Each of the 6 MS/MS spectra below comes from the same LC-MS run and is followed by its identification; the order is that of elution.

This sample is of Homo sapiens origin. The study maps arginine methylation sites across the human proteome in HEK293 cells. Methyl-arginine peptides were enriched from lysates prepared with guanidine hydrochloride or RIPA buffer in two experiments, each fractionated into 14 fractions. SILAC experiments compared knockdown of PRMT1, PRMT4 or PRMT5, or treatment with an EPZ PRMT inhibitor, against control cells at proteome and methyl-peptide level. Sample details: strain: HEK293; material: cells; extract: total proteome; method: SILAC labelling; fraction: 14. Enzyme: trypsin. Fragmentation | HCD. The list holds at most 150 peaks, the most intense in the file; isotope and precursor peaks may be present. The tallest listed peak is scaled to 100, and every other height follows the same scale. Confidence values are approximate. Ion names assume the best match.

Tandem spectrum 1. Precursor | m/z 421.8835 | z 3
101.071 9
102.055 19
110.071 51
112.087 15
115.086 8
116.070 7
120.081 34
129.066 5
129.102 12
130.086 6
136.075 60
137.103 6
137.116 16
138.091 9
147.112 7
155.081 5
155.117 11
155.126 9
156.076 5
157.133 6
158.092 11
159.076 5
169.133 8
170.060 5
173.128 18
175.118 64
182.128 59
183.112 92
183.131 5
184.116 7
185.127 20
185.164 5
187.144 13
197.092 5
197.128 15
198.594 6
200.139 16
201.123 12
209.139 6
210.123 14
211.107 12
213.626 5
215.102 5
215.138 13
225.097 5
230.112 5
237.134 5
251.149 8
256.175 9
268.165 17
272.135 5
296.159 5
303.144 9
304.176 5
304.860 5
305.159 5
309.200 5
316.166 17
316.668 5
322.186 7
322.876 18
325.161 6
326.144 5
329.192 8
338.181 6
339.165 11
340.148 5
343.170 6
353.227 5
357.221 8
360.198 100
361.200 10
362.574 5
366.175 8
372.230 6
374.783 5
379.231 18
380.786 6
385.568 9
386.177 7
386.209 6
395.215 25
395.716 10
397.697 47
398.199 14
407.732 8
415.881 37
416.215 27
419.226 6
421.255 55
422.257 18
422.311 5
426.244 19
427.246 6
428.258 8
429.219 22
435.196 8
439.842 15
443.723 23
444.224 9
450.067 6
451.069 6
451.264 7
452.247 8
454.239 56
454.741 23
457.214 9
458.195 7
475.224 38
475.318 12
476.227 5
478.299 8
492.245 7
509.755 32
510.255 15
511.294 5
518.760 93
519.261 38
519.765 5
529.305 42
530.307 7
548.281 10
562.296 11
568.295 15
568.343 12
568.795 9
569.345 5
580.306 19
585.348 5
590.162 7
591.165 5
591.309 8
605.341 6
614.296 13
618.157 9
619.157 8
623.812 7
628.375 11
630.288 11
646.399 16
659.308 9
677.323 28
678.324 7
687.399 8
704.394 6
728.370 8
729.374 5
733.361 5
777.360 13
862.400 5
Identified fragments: 101.071 (a1), 102.055 (Imm-E), 112.087 (Imm-R-NH3), 136.075 (Imm-Y), 158.092 (y1-NH3), 175.118 (y1), 200.139 (a2), 210.123 (b2-H2O), 211.107 (b2-NH3), 272.135 (int(RN(deam))), 316.166 (y5 2+), 316.668 (y5 2+ M+1), 339.165 (b3-H2O), 340.148 (b3-NH3), 343.170 (y3-NH3), 360.198 (y3), 361.200 (y3 M+1), 386.209 (b6-H2O 2+), 395.215 (b6 2+), 395.716 (b6 2+ M+1), 397.697 (y6 2+), 398.199 (y6 2+ M+1), 415.881 (precursor-H2O 3+), 416.215 (precursor-H2O 3+ M+1), 435.196 (int(YRN(deam))), 443.723 (b7-H2O 2+), 444.224 (b7-H2O 2+ M+1), 452.247 (b4-H2O), 454.239 (y7 2+), 454.741 (y7 2+ M+1), 457.214 (y4-H2O), 458.195 (y4-NH3), 475.224 (y4), 476.227 (y4 M+1), 509.755 (y8-H2O 2+), 510.255 (y8-H2O 2+ M+1), 518.760 (y8 2+), 519.261 (y8 2+ M+1), 519.765 (y8 2+ M+2), 548.281 (int(LYRN(deam))), 562.296 (int(ELYR)), 568.295 (y9 2+), 568.795 (y9 2+ M+1), 614.296 (y5-NH3), 777.360 (y6-NH3)
Proposed sequence: QVELYRN(deam)GQR
Confidence: 98%
Modifications: deamidation on N7; Source protein: Cytoplasmic dynein 1 heavy chain 1 (DYNC1H1, Q14204); Position in protein: 1186-1195

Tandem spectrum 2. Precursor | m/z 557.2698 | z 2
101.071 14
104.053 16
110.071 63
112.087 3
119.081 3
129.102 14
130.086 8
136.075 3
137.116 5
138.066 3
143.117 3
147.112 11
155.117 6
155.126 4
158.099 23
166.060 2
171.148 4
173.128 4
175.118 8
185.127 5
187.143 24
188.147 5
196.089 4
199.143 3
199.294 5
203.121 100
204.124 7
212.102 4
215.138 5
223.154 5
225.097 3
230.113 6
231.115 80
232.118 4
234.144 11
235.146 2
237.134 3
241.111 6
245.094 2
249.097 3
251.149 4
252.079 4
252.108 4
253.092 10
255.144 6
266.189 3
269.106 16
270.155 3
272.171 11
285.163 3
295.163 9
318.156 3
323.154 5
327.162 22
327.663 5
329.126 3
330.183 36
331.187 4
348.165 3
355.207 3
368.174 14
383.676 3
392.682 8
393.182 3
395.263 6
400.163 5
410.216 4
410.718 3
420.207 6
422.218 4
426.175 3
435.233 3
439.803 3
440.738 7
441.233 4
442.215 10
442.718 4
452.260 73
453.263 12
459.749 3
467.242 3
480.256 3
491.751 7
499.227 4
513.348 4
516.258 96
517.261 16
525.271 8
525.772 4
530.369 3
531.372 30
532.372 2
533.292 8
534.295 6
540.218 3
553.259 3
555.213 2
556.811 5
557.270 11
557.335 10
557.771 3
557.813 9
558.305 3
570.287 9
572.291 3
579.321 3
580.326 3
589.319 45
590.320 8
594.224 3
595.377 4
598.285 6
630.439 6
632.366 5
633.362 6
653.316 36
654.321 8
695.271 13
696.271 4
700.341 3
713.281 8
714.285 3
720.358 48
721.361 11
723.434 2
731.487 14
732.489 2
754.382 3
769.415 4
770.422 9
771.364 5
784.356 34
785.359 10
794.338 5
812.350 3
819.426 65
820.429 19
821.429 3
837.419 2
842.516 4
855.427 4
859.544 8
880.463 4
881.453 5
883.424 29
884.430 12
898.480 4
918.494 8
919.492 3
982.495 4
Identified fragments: 104.053 (Imm-M), 110.071 (Imm-H), 112.087 (Imm-R-NH3), 171.148 (int(VV-CO)), 175.118 (y1), 199.143 (int(VV)), 203.121 (a2), 204.124 (a2 M+1), 231.115 (b2), 232.118 (b2 M+1), 241.111 (int(MH-CO)), 245.094 (int(PM(ox))), 255.144 (y2-NH3), 269.106 (int(MH)), 272.171 (y2), 295.163 (y5-CH4SO 2+), 327.162 (y5 2+), 327.663 (y5 2+ M+1), 330.183 (b3), 331.187 (b3 M+1), 355.207 (y3-CH4SO), 368.174 (int(VMH)), 392.682 (y6 2+), 393.182 (y6 2+ M+1), 410.216 (y7-CH4SO 2+), 410.718 (y7-CH4SO 2+ M+1), 442.215 (y7 2+), 442.718 (y7 2+ M+1), 452.260 (y4-CH4SO), 453.263 (y4-CH4SO M+1), 459.749 (y8-CH4SO 2+), 467.242 (int(VVMH)), 491.751 (y8 2+), 499.227 (y4-NH3), 516.258 (y4), 517.261 (y4 M+1), 525.271 (precursor-CH4SO 2+), 525.772 (precursor-CH4SO 2+ M+1), 557.270 (precursor 2+), 557.771 (precursor 2+ M+1), 570.287 (a5), 589.319 (y5-CH4SO), 590.320 (y5-CH4SO M+1), 598.285 (b5), 653.316 (y5), 654.321 (y5 M+1), 720.358 (y6-CH4SO), 721.361 (y6-CH4SO M+1), 784.356 (y6), 785.359 (y6 M+1), 819.426 (y7-CH4SO), 820.429 (y7-CH4SO M+1), 821.429 (y7-CH4SO M+2), 883.424 (y7), 884.430 (y7 M+1), 918.494 (y8-CH4SO), 919.492 (y8-CH4SO M+1), 982.495 (y8)
Proposed sequence: MVVMHPM(ox)PR
Confidence: 99%
Modifications: oxidation on M7; Source protein: Multifunctional protein CAD (CAD, P27708); Position in protein: 2179-2187

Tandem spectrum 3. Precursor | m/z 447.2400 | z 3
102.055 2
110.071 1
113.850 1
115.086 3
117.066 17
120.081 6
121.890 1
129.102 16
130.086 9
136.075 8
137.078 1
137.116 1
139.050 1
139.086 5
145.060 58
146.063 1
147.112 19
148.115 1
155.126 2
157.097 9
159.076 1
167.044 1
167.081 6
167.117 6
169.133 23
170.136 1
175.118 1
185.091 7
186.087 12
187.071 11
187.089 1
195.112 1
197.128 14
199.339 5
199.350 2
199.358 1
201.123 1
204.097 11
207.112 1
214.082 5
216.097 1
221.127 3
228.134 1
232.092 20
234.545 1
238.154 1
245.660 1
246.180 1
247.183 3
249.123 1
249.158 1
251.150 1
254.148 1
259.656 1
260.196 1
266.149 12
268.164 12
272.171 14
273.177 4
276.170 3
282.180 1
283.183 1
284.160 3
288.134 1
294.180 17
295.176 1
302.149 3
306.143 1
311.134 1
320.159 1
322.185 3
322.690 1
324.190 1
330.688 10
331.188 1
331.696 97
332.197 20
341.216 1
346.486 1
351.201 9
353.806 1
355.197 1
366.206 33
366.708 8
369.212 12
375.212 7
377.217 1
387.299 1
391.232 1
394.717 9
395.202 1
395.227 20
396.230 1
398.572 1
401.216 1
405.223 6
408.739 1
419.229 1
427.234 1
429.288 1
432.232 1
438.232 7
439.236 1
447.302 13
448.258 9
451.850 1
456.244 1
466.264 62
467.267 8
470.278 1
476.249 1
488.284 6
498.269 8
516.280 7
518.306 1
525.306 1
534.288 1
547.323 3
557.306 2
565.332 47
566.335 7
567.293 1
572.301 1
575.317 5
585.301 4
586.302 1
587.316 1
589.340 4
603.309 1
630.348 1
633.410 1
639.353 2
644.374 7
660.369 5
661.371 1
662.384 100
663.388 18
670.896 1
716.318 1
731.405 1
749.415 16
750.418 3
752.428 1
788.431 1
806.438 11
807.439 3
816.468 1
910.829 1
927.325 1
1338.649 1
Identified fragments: 117.066 (int(SG-CO)), 120.081 (Imm-F), 129.102 (y1-H2O), 130.086 (y1-NH3), 145.060 (int(SG)), 146.063 (int(SG) M+1), 147.112 (y1), 148.115 (y1 M+1), 157.097 (int(SP-CO)), 167.081 (int(SP-H2O)), 169.133 (int(PV-CO)), 170.136 (int(PV-CO) M+1), 185.091 (int(SP)), 197.128 (int(PV)), 214.082 (int(SGS-H2O)), 221.127 (int(TF-CO)), 232.092 (int(SGS)), 249.123 (int(TF)), 266.149 (int(SPV-H2O)), 268.164 (int(PVA)), 276.170 (y2-H2O), 284.160 (int(SPV)), 294.180 (y2), 302.149 (int(ATF-H2O)), 320.159 (int(ATF)), 331.696 (y6 2+), 332.197 (y6 2+ M+1), 355.197 (int(SPVA)), 366.206 (y7-H2O 2+), 366.708 (y7-H2O 2+ M+1), 369.212 (int(PVAT)), 375.212 (y7 2+), 377.217 (y3-H2O), 394.717 (y8-H2O 2+), 395.227 (y3), 396.230 (y3 M+1), 419.229 (int(VATF)), 438.232 (y9-H2O 2+), 466.264 (y4), 467.267 (y4 M+1), 516.280 (int(PVATF)), 547.323 (y5-H2O), 565.332 (y5), 566.335 (y5 M+1), 644.374 (y6-H2O), 662.384 (y6), 663.388 (y6 M+1), 731.405 (y7-H2O), 749.415 (y7), 750.418 (y7 M+1), 788.431 (y8-H2O), 806.438 (y8), 807.439 (y8 M+1)
Proposed sequence: (carb)-QFKSGSPVATFK
Confidence: 90%
Modifications: carbamylation on the N-terminus; Source protein: Glutamate-rich WD repeat-containing protein 1 (GRWD1, Q9BQ67); Position in protein: 339-350

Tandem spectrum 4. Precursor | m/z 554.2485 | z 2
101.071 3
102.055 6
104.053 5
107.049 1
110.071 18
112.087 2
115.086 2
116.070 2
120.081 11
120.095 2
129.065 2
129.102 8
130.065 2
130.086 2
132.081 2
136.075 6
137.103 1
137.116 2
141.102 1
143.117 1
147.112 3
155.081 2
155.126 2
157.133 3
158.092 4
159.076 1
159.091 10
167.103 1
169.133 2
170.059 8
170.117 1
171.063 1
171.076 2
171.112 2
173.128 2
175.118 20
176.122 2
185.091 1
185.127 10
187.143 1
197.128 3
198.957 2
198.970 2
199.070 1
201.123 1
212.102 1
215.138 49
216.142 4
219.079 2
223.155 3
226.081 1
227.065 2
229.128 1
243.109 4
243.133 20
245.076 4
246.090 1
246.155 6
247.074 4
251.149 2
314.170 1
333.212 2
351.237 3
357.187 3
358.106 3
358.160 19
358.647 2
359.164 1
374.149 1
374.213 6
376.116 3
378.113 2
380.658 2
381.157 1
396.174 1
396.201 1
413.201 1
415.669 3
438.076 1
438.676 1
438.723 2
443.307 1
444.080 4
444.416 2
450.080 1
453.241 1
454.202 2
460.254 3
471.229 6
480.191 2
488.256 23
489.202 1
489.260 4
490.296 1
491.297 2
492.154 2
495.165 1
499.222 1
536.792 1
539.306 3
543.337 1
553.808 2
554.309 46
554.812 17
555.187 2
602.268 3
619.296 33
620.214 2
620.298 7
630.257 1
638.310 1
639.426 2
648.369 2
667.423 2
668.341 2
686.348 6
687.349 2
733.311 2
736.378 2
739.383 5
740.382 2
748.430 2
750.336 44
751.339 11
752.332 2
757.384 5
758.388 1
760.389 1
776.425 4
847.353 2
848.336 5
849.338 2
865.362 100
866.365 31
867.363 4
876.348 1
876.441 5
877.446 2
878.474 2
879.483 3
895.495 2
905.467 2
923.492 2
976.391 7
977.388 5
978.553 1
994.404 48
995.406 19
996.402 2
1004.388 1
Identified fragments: 101.071 (Imm-Q), 102.055 (Imm-E), 104.053 (Imm-M), 112.087 (Imm-R-NH3), 158.092 (y1-NH3), 175.118 (y1), 176.122 (y1 M+1), 215.138 (a2), 216.142 (a2 M+1), 219.079 (int(DM-CO)), 227.065 (int(ED-H2O)), 229.128 (y2-NH3), 243.109 (int(NQ)), 243.133 (b2), 245.076 (int(ED)), 246.090 (int(MN)), 246.155 (y2), 247.074 (int(DM)), 357.187 (y3-NH3), 358.106 (int(EDM-H2O)), 358.160 (b3), 359.164 (b3 M+1), 374.149 (int(MNQ)), 374.213 (y3), 376.116 (int(EDM)), 378.113 (int(DMM)), 471.229 (y4-NH3), 488.256 (y4), 489.202 (b4), 489.260 (y4 M+1), 492.154 (int(DMMN)), 602.268 (y5-NH3), 619.296 (y5), 620.298 (y5 M+1), 733.311 (y6-NH3), 750.336 (y6), 751.339 (y6 M+1), 847.353 (y7-H2O), 848.336 (y7-NH3), 849.338 (y7-NH3 M+1), 865.362 (y7), 866.365 (y7 M+1), 867.363 (y7 M+2), 976.391 (y8-H2O), 977.388 (y8-H2O M+1), 994.404 (y8), 995.406 (y8 M+1), 996.402 (y8 M+2)
Proposed sequence: IEDMMNQAR
Confidence: 99%
Modifications: none; Source protein: Huntingtin-interacting protein 1-related protein (HIP1R, O75146); Position in protein: 801-809

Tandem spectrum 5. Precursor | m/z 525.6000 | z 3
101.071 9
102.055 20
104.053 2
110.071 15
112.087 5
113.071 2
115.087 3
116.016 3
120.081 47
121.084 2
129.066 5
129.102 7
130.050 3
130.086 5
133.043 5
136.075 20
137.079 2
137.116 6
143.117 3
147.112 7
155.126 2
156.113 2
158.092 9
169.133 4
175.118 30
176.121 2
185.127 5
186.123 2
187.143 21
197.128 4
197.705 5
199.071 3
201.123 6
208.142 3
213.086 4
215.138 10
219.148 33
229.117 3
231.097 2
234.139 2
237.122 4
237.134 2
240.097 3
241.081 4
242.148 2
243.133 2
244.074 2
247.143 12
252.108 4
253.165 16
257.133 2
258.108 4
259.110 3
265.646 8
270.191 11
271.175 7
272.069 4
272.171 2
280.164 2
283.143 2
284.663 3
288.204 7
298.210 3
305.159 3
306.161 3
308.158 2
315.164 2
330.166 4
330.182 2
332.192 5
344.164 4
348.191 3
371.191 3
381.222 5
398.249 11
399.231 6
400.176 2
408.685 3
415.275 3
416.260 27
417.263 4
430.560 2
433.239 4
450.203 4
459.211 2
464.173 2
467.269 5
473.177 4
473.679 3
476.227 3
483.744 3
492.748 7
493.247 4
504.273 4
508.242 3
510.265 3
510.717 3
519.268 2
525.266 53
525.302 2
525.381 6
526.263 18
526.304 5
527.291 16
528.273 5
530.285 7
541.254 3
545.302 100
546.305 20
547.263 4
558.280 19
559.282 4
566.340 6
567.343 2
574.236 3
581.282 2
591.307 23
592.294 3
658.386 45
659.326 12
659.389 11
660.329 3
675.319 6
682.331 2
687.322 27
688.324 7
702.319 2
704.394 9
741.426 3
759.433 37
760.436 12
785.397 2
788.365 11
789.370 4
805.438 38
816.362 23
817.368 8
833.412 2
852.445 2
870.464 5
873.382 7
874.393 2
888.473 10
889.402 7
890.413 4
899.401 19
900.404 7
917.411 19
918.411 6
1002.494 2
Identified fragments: 101.071 (Imm-Q), 102.055 (Imm-E), 112.087 (Imm-R-NH3), 133.043 (Imm-C(cam)), 158.092 (y1-NH3), 175.118 (y1), 176.121 (y1 M+1), 187.143 (int(TI-CO)), 197.128 (int(TI-H2O)), 213.086 (int(ET-H2O)), 215.138 (int(TI)), 231.097 (int(ET)), 240.097 (int(EQ-H2O)), 242.148 (int(QL)), 243.133 (int(IE)), 253.165 (b2-NH3), 258.108 (int(EQ)), 270.191 (b2), 271.175 (y2-NH3), 288.204 (y2), 344.164 (b5 2+), 371.191 (int(IEQ)), 381.222 (b3-NH3), 398.249 (b3), 399.231 (y3-NH3), 400.176 (b6-NH3 2+), 408.685 (b6 2+), 416.260 (y3), 417.263 (y3 M+1), 450.203 (b7-H2O 2+), 459.211 (b7 2+), 527.291 (y4-H2O), 528.273 (y4-NH3), 530.285 (a4), 541.254 (b4-NH3), 545.302 (y4), 546.305 (y4 M+1), 558.280 (b4), 559.282 (b4 M+1), 574.236 (int(RQC(cam)E)), 658.386 (y5), 659.326 (a5), 659.389 (y5 M+1), 660.329 (a5 M+1), 687.322 (b5), 688.324 (b5 M+1), 741.426 (y6-H2O), 759.433 (y6), 760.436 (y6 M+1), 788.365 (a6), 789.370 (a6 M+1), 816.362 (b6), 817.368 (b6 M+1), 870.464 (y7-H2O), 888.473 (y7), 899.401 (b7-H2O), 900.404 (b7-H2O M+1), 917.411 (b7), 918.411 (b7 M+1)
Proposed sequence: LRQC(cam)EETIEQLR
Confidence: 99%
Modifications: carbamidomethylation on C4; Source protein: Zinc finger CCHC domain-containing protein 8 (ZCCHC8, Q6NZY4); Position in protein: 53-64
Probable co-eluting peptide: FVTLSATNAK (2+), giving 147.112 (y1), 247.143 (b2), 332.192 (y3), 348.191 (b3), 433.239 (y4), 504.273 (y5), 591.307 (y6), 704.394 (y7), 805.438 (y8)

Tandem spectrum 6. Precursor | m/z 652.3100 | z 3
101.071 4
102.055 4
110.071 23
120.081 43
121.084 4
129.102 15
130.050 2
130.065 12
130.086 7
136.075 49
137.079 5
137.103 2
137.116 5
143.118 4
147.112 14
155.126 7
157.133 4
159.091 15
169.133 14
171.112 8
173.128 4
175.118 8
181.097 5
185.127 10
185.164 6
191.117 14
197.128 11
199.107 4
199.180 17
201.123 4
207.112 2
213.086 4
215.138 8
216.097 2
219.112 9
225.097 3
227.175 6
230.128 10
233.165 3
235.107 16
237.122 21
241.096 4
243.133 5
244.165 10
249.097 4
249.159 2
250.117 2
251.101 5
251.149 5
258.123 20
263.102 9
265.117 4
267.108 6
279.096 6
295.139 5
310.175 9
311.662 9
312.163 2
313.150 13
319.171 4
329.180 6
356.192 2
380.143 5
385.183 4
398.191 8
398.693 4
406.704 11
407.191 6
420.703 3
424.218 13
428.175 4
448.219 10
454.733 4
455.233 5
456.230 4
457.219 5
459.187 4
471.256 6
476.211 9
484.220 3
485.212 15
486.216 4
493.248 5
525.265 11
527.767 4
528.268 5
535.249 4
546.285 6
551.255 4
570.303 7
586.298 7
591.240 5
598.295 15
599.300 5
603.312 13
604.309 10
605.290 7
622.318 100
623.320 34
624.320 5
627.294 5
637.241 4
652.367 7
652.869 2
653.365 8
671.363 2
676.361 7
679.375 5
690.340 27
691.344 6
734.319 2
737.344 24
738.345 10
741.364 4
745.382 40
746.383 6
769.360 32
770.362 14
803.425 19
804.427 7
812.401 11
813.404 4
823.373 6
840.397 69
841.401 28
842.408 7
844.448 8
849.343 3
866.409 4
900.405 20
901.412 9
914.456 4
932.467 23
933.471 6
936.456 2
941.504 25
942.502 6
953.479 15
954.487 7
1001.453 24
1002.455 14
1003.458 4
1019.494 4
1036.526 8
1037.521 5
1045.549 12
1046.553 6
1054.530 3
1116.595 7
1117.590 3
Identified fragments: 102.055 (Imm-E), 110.071 (Imm-H), 120.081 (Imm-F), 121.084 (Imm-F M+1), 129.102 (y1-H2O), 130.086 (y1-NH3), 136.075 (Imm-Y), 137.079 (Imm-Y M+1), 143.118 (int(LG-CO)), 147.112 (y1), 157.133 (int(AL-CO)), 171.112 (int(LG)), 181.097 (int(PT-H2O)), 185.127 (int(AL)), 191.117 (a2), 197.128 (int(LT-H2O)), 199.107 (int(PT)), 213.086 (int(DP)), 215.138 (int(LT)), 216.097 (int(TN)), 219.112 (b2), 237.122 (int(TY-CO)), 249.097 (int(EH-H2O)), 251.101 (int(YD-CO)), 251.149 (int(HL)), 265.117 (int(TY)), 267.108 (int(EH)), 279.096 (int(YD)), 295.139 (int(PTN-H2O)), 310.175 (y2), 311.662 (y5 2+), 312.163 (y5 2+ M+1), 313.150 (int(PTN)), 356.192 (int(LGNA)), 380.143 (int(TYD)), 385.183 (b7 2+), 407.191 (y3-NH3), 420.703 (b8 2+), 424.218 (y3), 428.175 (int(DPTN)), 457.219 (a4), 476.211 (int(PTNY)), 485.212 (b4), 486.216 (b4 M+1), 525.265 (y4), 527.767 (b10 2+), 528.268 (b10 2+ M+1), 570.303 (a5), 598.295 (b5), 599.300 (b5 M+1), 605.290 (y5-NH3), 622.318 (y5), 623.320 (y5 M+1), 624.320 (y5 M+2), 737.344 (y6), 738.345 (y6 M+1), 741.364 (a7), 769.360 (b7), 770.362 (b7 M+1), 812.401 (a8), 813.404 (a8 M+1), 823.373 (b8-NH3), 840.397 (b8), 841.401 (b8 M+1), 842.408 (b8 M+2), 900.405 (y7), 901.412 (y7 M+1), 936.456 (b9-NH3), 953.479 (b9), 954.487 (b9 M+1), 1001.453 (y8), 1002.455 (y8 M+1), 1003.458 (y8 M+2), 1036.526 (b10-H2O), 1037.521 (b10-H2O M+1), 1054.530 (b10)
Proposed sequence: AFEHLGNALTYDPTNYK selected as M+1
Confidence: 90%
Modifications: none; Source protein: BBSome complex member BBS4 (BBS4, Q96RK4); Position in protein: 221-237